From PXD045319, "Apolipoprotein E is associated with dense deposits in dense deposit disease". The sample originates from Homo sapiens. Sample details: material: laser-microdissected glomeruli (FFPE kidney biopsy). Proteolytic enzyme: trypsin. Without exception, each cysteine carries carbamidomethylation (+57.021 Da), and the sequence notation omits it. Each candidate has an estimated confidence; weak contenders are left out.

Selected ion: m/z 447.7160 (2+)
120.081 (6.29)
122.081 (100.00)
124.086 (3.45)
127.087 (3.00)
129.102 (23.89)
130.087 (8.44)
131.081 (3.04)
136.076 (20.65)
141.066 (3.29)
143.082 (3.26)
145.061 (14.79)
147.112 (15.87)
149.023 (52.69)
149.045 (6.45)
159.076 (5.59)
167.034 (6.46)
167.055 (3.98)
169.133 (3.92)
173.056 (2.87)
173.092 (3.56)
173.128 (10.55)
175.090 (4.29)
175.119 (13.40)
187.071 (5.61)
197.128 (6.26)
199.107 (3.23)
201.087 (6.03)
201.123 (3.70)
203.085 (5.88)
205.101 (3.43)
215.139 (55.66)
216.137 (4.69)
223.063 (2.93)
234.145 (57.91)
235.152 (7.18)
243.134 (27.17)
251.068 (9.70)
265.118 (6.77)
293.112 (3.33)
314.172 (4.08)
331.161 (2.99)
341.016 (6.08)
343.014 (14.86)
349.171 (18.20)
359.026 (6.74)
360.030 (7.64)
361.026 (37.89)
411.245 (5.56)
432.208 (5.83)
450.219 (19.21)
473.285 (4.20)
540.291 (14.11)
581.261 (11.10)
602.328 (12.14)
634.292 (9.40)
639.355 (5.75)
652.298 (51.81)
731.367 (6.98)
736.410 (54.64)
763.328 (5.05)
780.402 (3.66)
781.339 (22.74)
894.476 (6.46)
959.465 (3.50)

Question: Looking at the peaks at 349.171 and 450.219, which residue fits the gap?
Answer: The two peaks differ by 101.048; this matches threonine (T), residue mass 101.048.

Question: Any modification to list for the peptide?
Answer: Yes, it is modified: deamidation on N6.

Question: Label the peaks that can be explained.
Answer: 147.112 y1 +K | 234.145 y2 +S | 349.171 y3 +N[+0.9840] | 450.219 y4 +T | 581.261 y5 +M | 652.298 y6 +A | 781.339 y7 +E | 243.134 b2 +LE | 314.172 b3 +A | 129.102 y1-H2O | 130.087 y1-NH3 | 216.137 y2-H2O | 331.161 y3-H2O | 432.208 y4-H2O | 634.292 y6-H2O | 763.328 y7-H2O | 215.139 a2

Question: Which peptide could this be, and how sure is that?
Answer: LEAMTN[+0.9840]SK [high]

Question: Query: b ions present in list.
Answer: b2 and b3.

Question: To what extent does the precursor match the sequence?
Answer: The expected m/z is 447.7155, making the error +1.1 ppm.